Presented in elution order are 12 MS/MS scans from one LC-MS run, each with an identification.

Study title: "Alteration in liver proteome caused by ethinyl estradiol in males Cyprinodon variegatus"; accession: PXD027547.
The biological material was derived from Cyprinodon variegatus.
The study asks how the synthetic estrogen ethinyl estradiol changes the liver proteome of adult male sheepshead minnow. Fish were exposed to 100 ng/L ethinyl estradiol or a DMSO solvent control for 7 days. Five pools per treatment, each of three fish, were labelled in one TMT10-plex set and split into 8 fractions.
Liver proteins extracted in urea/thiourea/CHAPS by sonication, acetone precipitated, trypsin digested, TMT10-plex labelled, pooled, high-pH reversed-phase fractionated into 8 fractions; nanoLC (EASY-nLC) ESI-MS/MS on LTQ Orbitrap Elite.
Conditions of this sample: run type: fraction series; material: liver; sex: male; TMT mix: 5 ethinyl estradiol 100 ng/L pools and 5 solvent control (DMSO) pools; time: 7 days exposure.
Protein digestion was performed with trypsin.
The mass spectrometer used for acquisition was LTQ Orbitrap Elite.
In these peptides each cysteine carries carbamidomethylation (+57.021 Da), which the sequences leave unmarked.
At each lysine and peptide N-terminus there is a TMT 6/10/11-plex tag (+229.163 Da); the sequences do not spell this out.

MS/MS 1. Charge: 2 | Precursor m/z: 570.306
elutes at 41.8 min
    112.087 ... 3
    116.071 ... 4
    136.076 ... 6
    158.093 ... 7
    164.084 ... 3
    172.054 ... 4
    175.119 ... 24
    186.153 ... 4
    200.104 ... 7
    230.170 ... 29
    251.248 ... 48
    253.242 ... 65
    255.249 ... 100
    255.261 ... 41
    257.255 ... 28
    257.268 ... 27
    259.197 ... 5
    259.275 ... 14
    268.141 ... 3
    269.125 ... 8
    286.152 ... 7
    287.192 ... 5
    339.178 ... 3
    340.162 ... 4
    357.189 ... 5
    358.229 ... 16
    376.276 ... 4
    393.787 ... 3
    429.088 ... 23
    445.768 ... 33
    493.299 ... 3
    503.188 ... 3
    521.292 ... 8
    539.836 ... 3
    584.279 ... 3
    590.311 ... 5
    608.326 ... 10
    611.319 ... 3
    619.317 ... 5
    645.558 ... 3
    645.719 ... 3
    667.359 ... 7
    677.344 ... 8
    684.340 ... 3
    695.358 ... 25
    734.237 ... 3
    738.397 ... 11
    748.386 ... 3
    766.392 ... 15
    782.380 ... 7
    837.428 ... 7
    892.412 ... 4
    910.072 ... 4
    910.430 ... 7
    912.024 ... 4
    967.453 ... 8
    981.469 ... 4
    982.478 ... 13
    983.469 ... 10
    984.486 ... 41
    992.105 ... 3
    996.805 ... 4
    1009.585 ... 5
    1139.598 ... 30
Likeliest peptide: GAYSSAAQR [99%]
PTMs: only the fixed ones
Bond coverage: 8 of 8
Marked peaks: [(1139.60, "p"), (230.17, "cleaved tag"), (695.36, "b5"), (175.12, "y1"), (358.23, "b2"), (766.39, "b6"), (738.40, "a6"), (608.33, "b4"), (521.29, "b3"), (677.34, "b5-H2O"), (782.38, "y7"), (158.09, "y1-NH3"), (286.15, "y2-NH3"), (837.43, "b7"), (667.36, "a5"), (136.08, "imm(Y)"), (357.19, "y3-NH3"), (287.19, "b1"), (259.20, "a1"), (619.32, "y6"), (590.31, "b4-H2O"), (112.09, "imm(R-NH3)"), (748.39, "b6-H2O"), (493.30, "a3")]

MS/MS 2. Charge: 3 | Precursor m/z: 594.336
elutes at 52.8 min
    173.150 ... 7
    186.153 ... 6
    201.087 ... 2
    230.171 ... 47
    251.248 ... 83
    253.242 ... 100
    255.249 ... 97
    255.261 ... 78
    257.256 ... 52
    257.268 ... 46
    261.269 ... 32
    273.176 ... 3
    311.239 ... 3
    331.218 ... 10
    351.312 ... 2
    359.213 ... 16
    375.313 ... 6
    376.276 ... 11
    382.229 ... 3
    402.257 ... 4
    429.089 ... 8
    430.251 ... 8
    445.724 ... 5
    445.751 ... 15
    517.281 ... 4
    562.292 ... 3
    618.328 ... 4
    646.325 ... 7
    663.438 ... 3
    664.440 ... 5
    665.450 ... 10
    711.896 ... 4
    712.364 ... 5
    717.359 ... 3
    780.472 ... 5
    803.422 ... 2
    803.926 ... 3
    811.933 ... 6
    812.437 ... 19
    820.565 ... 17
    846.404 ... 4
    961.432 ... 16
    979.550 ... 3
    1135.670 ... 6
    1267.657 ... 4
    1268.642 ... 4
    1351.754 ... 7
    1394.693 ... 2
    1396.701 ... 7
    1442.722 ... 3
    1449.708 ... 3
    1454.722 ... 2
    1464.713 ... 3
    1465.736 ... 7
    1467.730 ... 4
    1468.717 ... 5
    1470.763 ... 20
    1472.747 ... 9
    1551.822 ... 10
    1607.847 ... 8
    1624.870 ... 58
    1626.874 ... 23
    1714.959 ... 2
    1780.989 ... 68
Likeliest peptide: EASEAEDSKK [90%]
PTMs: only the fixed ones
Bond coverage: 8 of 9
Protein match: Transmembrane protein 38B (A0A3Q2ECP9)
Residues: 310-319
Marked peaks: [(1780.99, "p"), (230.17, "cleaved tag"), (820.57, "y3"), (359.21, "b1"), (961.43, "b7"), (376.28, "y1"), (331.22, "a1"), (430.25, "b2"), (646.33, "b4"), (1351.75, "y8"), (1135.67, "y6"), (711.90, "y9++"), (402.26, "a2"), (517.28, "b3"), (846.40, "b6"), (618.33, "a4"), (717.36, "b5")]

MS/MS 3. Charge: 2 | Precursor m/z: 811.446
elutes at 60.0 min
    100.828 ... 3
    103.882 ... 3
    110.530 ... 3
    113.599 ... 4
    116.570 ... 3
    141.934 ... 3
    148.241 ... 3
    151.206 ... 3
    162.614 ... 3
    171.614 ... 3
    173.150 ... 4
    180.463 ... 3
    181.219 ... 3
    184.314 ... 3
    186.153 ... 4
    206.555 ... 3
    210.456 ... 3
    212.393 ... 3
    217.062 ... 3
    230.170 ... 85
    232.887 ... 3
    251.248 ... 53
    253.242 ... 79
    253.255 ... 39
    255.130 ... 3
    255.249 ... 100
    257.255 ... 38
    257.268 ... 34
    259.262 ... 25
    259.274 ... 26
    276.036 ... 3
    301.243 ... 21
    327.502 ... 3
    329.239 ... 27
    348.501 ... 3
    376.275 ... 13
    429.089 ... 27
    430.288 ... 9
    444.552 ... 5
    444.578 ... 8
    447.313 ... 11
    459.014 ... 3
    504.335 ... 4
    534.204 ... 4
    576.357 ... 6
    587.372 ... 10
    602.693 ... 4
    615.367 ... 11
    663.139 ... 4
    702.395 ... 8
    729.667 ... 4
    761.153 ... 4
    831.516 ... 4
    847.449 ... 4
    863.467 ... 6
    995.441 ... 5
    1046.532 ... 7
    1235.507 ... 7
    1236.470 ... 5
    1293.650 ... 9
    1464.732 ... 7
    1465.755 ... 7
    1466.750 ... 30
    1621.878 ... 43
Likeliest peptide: VTGQSGSAEEAK [90%]
PTMs: only the fixed ones
Bond coverage: 8 of 11
Protein match: Metadherin a (A0A3Q2DKG9)
Residues: 292-303
Marked peaks: [(230.17, "cleaved tag"), (1621.88, "p"), (329.24, "b1"), (301.24, "a1"), (376.28, "y1"), (615.37, "b4"), (447.31, "y2"), (587.37, "a4"), (430.29, "b2"), (1293.65, "y11"), (702.40, "b5"), (1046.53, "b9"), (576.36, "y3"), (863.47, "y6")]

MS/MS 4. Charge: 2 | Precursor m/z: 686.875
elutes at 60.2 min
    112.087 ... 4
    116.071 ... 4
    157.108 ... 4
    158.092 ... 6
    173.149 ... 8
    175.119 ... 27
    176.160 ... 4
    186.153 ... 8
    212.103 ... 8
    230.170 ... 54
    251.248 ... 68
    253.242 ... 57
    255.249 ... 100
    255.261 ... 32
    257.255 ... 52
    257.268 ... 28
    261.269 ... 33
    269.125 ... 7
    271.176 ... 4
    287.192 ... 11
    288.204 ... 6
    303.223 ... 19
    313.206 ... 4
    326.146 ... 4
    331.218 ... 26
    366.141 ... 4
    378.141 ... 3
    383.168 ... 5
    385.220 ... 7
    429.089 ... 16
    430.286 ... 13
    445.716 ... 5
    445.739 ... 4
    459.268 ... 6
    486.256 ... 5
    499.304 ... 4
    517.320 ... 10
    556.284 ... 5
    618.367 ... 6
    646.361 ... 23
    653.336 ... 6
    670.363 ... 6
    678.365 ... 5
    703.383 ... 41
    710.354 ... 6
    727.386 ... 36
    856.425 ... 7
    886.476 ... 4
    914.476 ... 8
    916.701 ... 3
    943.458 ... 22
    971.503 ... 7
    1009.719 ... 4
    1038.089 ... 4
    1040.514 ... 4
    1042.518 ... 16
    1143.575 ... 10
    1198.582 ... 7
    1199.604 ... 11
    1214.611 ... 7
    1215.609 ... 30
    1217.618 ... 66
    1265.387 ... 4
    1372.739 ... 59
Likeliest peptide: TVSEGPNGNLR [99%]
PTMs: only the fixed ones
Bond coverage: 9 of 10
Protein match: Saccharopine dehydrogenase-like oxidoreductase (A0A3Q2GFU3)
Residues: 34-44
Marked peaks: [(1372.74, "p"), (230.17, "cleaved tag"), (703.38, "b5"), (727.39, "y7"), (175.12, "y1"), (331.22, "b1"), (646.36, "b4"), (943.46, "y9"), (303.22, "a1"), (1042.52, "y10"), (430.29, "b2"), (517.32, "b3"), (914.48, "b7"), (971.50, "b8"), (269.13, "int. GPN"), (385.22, "y3-NH3"), (856.43, "y8"), (670.36, "y6"), (710.35, "y7-NH3"), (158.09, "y1-NH3"), (653.34, "y6-NH3"), (459.27, "y4"), (618.37, "a4"), (288.20, "y2"), (556.28, "y5-NH3"), (678.37, "p-NH3++"), (383.17, "int. PNGN"), (271.18, "y2-NH3"), (499.30, "b3-H2O"), (326.15, "int. GPNG"), (112.09, "imm(R-NH3)"), (157.11, "y1-H2O")]

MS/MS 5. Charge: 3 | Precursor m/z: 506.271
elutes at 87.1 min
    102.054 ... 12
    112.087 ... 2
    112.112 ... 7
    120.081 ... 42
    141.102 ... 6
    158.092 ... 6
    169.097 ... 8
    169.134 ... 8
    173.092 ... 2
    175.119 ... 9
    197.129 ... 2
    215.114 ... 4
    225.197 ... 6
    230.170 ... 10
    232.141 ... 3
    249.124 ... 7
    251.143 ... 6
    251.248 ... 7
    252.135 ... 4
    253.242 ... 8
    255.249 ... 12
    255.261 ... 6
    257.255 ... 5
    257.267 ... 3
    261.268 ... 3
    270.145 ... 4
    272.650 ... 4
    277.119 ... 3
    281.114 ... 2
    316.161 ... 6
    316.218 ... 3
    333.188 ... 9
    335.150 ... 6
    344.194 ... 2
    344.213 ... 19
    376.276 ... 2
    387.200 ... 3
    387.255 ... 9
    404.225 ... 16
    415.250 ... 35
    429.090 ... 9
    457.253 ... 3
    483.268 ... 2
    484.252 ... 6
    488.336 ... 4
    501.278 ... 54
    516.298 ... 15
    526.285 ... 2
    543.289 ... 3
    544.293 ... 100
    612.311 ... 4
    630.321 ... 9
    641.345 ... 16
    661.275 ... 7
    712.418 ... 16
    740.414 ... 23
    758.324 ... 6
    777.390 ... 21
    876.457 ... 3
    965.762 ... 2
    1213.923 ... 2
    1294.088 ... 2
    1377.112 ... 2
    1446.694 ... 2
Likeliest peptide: NAEPVFEPATGR [99%]
PTMs: only the fixed ones
Bond coverage: 11 of 11
Protein match: Aldehyde dehydrogenase 9 family, member A1a, tandem duplicate 2 (A0A3Q2CWT6)
Residues: 38-49
Marked peaks: [(544.29, "b3"), (501.28, "y5"), (120.08, "imm(F)"), (415.25, "b2"), (740.41, "b5"), (777.39, "y7"), (344.21, "b1"), (641.35, "b4"), (712.42, "a5"), (404.23, "y4"), (516.30, "a3"), (102.05, "imm(E)"), (230.17, "cleaved tag"), (387.26, "a2"), (333.19, "y3"), (630.32, "y6"), (175.12, "y1"), (169.10, "int. PA"), (169.13, "int. PV-CO"), (249.12, "int. FE-CO"), (141.10, "int. PA-CO"), (316.16, "y3-NH3"), (158.09, "y1-NH3"), (484.25, "y5-NH3"), (251.14, "y5++"), (270.15, "int. PAT"), (215.11, "y2-NH3"), (612.31, "y6-H2O"), (252.14, "int. PAT-H2O"), (232.14, "y2"), (316.22, "a1"), (387.20, "y4-NH3"), (277.12, "int. FE"), (876.46, "y8"), (173.09, "int. AT"), (197.13, "int. PV"), (112.09, "imm(R-NH3)"), (526.29, "b3-H2O"), (483.27, "y5-H2O")]

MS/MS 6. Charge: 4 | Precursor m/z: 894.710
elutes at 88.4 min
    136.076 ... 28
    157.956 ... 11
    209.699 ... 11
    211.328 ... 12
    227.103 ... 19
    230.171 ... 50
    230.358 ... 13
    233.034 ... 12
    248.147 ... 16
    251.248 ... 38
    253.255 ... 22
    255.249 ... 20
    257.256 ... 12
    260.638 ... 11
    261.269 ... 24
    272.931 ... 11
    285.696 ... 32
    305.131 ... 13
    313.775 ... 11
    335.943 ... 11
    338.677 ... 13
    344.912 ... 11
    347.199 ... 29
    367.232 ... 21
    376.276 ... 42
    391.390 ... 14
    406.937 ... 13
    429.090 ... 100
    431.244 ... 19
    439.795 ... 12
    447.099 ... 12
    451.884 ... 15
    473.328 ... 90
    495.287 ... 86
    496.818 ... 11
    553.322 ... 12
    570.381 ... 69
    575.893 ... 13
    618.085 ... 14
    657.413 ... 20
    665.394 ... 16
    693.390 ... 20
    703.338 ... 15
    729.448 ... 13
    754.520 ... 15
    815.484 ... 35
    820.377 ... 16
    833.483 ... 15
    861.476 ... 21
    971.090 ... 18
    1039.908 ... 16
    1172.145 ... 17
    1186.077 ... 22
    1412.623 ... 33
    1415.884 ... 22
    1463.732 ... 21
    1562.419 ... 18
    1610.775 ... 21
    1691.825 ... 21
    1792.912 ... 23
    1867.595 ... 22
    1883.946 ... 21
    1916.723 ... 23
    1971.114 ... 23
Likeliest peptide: HQPTPAPEPPQKDDDEEEYVSASPPK [90%]
PTMs: only the fixed ones
Bond coverage: 9 of 25
Protein match: Death-associated protein (A0A3Q2CCU6)
Residues: 30-55
Marked peaks: [(473.33, "y2"), (495.29, "b2"), (570.38, "y3"), (230.17, "cleaved tag"), (376.28, "y1"), (815.48, "y6"), (285.70, "y3++"), (347.20, "b4++"), (136.08, "imm(Y)"), (367.23, "b1"), (861.48, "b6"), (693.39, "b4"), (657.41, "y4"), (431.24, "b6++"), (248.15, "b2++"), (665.39, "a4"), (833.48, "a6")]

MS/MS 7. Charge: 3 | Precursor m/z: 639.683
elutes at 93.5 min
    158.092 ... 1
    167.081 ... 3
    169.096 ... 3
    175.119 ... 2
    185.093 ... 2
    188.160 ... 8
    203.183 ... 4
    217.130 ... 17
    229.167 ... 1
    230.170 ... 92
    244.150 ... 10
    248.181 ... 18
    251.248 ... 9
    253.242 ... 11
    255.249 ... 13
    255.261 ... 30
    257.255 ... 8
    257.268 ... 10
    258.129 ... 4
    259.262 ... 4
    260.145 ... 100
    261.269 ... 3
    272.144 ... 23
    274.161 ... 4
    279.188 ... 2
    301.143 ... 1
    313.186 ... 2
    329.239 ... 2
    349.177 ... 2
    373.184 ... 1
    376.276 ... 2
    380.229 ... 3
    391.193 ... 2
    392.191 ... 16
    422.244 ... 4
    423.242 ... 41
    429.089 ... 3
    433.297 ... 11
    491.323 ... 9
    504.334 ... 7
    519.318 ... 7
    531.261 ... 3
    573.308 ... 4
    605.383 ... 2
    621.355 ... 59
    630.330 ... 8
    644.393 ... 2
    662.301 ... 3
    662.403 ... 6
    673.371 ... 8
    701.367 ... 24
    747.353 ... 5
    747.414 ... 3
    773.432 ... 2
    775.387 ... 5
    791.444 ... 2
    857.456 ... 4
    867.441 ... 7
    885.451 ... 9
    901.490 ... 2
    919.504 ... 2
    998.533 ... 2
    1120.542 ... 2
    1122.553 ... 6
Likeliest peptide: VEDGAPSIGAEGTAGK [90%]
PTMs: only the fixed ones
Bond coverage: 12 of 15
Protein match: Proteoglycan 4-like (A0A3Q2E823)
Residues: 37-52
Marked peaks: [(230.17, "cleaved tag"), (701.37, "b5"), (433.30, "y2"), (885.45, "b7"), (630.33, "b4"), (673.37, "a5"), (504.33, "y3"), (867.44, "b7-H2O"), (662.40, "y5"), (573.31, "b3"), (857.46, "a7"), (329.24, "b1"), (605.38, "y4"), (376.28, "y1"), (919.50, "y8"), (773.43, "y6-H2O"), (791.44, "y6"), (644.39, "y5-H2O"), (998.53, "b8"), (901.49, "y8-H2O")]
Probably mixed in: GEDMLITGGR, 2+, precursor 639.34. Ions: y1 175.12, b3 531.26, b4 662.30, y7 747.41, b5 775.39

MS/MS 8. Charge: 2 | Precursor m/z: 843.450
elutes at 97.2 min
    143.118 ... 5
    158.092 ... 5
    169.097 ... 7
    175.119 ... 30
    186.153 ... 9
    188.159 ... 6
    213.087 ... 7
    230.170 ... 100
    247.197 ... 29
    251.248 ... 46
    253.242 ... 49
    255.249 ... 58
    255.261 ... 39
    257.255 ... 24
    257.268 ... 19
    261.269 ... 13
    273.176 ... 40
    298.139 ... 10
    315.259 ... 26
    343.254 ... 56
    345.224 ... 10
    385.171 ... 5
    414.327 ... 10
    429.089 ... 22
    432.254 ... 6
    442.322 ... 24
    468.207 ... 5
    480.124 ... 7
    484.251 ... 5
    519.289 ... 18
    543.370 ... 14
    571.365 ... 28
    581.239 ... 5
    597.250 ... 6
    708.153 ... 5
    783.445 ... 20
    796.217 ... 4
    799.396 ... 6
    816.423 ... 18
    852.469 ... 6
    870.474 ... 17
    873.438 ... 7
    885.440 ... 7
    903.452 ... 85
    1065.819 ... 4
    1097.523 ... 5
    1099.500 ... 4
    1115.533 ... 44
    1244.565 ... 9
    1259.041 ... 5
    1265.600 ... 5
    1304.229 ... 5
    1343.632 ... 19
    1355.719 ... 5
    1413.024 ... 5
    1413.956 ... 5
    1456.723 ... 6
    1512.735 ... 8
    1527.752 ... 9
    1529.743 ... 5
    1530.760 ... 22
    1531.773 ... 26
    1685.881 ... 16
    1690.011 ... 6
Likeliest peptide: LVEPDSPAESSGLR [99%]
PTMs: only the fixed ones
Bond coverage: 9 of 13
Protein match: Na(+)/H(+) exchange regulatory cofactor NHE-RF1 (NHERF1, A0A3Q2FX84)
Residues: 39-52
Marked peaks: [(230.17, "cleaved tag"), (903.45, "y9"), (343.25, "b1"), (1115.53, "y11"), (175.12, "y1"), (571.37, "b3"), (315.26, "a1"), (442.32, "b2"), (783.45, "b5"), (1343.63, "y13"), (816.42, "y8"), (519.29, "y5"), (870.47, "b6"), (1685.88, "p"), (543.37, "a3"), (298.14, "int. PAE"), (414.33, "a2"), (345.22, "y3"), (1244.57, "y12"), (213.09, "int. PD"), (169.10, "int. PA"), (885.44, "y9-H2O"), (432.25, "y4"), (799.40, "y8-NH3"), (597.25, "int. PDSPAE"), (852.47, "b6-H2O"), (158.09, "y1-NH3"), (1097.52, "y11-H2O"), (468.21, "int. PDSPA"), (385.17, "int. SPAE")]

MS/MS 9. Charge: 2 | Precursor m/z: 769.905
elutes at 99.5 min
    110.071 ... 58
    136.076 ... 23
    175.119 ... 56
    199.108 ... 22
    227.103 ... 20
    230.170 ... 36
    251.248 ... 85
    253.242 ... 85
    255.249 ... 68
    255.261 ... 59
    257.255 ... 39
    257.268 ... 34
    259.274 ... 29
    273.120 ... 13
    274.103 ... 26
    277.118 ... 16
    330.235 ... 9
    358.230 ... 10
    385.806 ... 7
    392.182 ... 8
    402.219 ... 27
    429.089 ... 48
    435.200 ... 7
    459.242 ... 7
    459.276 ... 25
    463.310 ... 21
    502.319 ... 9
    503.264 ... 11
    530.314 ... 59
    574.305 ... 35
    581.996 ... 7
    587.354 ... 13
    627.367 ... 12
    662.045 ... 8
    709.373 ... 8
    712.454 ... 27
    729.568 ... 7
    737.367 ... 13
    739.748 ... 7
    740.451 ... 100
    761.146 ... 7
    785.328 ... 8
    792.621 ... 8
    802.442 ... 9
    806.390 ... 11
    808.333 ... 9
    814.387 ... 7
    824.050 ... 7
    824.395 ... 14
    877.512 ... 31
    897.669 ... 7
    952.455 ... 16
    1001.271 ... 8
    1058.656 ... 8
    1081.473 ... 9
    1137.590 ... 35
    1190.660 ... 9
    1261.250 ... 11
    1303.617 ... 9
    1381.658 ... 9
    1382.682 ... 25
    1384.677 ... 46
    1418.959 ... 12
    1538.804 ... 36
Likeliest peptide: GDTAYSQLALDR [99%]
PTMs: only the fixed ones
Bond coverage: 7 of 11
Protein match: Trimethyllysine dioxygenase, mitochondrial (A0A3Q2GFP2)
Residues: 214-225
Marked peaks: [(175.12, "y1"), (230.17, "cleaved tag"), (1538.80, "p"), (1137.59, "y10"), (574.31, "b4"), (402.22, "b2"), (136.08, "imm(Y)"), (952.46, "b7"), (824.40, "b6"), (273.12, "y2-NH3"), (587.35, "y5"), (737.37, "b5"), (503.26, "b3"), (806.39, "b6-H2O"), (802.44, "y7"), (709.37, "a5")]

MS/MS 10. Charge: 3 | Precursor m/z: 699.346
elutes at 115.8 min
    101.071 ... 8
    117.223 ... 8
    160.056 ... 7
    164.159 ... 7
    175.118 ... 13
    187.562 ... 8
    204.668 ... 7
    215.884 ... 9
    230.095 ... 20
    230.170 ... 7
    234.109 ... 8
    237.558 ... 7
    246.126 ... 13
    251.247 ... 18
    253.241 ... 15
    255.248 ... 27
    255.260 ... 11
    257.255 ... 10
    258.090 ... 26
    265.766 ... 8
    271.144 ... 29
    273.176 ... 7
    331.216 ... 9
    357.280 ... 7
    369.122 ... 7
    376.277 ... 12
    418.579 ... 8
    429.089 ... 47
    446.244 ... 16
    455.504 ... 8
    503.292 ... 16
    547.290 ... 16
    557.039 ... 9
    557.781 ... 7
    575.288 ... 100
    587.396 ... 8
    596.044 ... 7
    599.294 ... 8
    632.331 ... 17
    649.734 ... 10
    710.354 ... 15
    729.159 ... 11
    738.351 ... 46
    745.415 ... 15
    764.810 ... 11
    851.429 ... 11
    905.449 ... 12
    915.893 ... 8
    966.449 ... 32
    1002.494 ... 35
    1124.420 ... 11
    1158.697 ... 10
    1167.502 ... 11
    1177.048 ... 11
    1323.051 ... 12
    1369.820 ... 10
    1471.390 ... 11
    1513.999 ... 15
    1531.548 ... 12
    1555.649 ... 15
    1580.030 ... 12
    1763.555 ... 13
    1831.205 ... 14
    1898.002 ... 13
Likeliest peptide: TDEYLDQPCIETINR [99%]
PTMs: only the fixed ones
Bond coverage: 12 of 14
Protein match: Rab GDP dissociation inhibitor (A0A3Q2CAZ5)
Residues: 194-208
Marked peaks: [(575.29, "b3"), (738.35, "b4"), (1002.49, "y8"), (966.45, "b6"), (632.33, "y5"), (547.29, "a3"), (503.29, "y4"), (446.24, "b2"), (710.35, "a4"), (745.42, "y6"), (175.12, "y1"), (905.45, "y7"), (851.43, "b5"), (331.22, "b1"), (101.07, "imm(Q)"), (230.17, "cleaved tag")]

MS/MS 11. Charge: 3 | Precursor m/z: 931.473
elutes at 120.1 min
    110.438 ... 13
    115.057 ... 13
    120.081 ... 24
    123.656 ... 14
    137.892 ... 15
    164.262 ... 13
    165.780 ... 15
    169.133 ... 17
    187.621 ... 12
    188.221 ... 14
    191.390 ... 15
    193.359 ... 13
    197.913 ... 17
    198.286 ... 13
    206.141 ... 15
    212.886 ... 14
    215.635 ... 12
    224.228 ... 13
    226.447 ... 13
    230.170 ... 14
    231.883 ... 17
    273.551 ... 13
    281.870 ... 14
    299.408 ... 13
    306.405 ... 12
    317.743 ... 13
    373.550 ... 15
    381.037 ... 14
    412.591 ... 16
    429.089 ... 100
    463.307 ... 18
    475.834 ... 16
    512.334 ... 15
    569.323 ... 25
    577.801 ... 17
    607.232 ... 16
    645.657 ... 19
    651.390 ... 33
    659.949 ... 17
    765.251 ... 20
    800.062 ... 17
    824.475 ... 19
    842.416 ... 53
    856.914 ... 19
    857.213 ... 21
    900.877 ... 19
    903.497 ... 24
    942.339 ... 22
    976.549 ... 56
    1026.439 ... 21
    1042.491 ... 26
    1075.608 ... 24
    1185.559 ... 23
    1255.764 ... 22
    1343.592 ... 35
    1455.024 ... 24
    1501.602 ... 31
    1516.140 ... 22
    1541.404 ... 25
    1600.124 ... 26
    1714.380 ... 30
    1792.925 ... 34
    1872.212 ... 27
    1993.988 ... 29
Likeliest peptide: GPGGASADAEGEDFQVVPVESTSK [90%]
PTMs: only the fixed ones
Bond coverage: 8 of 23
Protein match: pre-rRNA processing protein FTSJ3 (FTSJ3, A0A3Q2DVB3)
Residues: 618-641
Marked peaks: [(976.55, "y7"), (842.42, "b8"), (1343.59, "b13"), (651.39, "y4"), (1042.49, "b10"), (569.32, "b5"), (120.08, "imm(F)"), (1075.61, "y8"), (463.31, "y2"), (230.17, "cleaved tag")]

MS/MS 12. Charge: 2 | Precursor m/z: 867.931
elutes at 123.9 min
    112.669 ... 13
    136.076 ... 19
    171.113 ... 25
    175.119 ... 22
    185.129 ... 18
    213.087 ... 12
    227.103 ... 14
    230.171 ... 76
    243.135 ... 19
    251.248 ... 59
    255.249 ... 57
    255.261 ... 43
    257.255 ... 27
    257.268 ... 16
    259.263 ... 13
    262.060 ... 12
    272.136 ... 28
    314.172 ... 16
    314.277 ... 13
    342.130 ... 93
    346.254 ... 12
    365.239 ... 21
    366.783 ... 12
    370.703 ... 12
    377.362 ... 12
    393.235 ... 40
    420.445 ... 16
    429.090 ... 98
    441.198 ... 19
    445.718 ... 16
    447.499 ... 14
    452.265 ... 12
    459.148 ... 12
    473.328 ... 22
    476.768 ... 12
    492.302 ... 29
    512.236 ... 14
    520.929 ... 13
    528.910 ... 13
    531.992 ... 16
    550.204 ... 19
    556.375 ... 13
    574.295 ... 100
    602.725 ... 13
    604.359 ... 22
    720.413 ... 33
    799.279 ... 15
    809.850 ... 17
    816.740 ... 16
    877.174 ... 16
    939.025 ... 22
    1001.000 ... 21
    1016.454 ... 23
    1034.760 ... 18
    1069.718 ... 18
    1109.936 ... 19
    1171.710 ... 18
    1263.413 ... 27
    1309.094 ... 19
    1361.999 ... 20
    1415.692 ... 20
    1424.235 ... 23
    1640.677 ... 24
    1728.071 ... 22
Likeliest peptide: YVIDYYDGEVNR [90%]
PTMs: only the fixed ones
Bond coverage: 5 of 11
Marked peaks: [(574.30, "y5"), (230.17, "cleaved tag"), (393.24, "b1"), (720.41, "b4"), (492.30, "b2"), (272.14, "y2-NH3"), (175.12, "y1"), (365.24, "a1"), (136.08, "imm(Y)")]